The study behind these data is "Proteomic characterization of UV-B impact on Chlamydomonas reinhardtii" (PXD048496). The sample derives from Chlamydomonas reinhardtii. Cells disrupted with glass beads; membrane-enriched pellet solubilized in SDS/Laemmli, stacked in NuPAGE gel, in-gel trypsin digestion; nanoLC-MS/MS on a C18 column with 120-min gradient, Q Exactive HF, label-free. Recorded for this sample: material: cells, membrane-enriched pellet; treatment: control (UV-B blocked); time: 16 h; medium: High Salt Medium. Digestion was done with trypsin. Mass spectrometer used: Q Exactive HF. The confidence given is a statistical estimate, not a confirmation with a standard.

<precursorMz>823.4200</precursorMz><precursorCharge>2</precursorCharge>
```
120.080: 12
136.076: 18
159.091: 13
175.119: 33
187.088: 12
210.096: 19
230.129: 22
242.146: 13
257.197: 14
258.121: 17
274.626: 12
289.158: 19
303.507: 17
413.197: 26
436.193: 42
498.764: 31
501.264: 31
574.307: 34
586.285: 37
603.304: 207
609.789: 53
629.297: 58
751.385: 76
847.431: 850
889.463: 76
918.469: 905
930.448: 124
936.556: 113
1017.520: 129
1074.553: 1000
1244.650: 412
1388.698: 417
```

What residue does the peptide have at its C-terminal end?
That is arginine (R).

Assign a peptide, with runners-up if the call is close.
AWGSGLGVAPFPETTR
Est. probability: 0.99

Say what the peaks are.
ion	m/z
F immonium	120.080
W immonium	159.091
y1	175.119
a2	230.129
b2	258.121
y5-NH3	586.285
y5	603.304
b7	629.297
y7	847.431
y8	918.469
y9	1017.520
y10	1074.553
y12	1244.650
y14	1388.698

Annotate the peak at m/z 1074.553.
What appears at m/z 1074.553 is y10, namely the last 10 residues (GVAPFPETTR), charge 1+.

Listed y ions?
y1, y5, y7, y8, y9, y10, y12 and y14.

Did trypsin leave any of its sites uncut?
None were missed.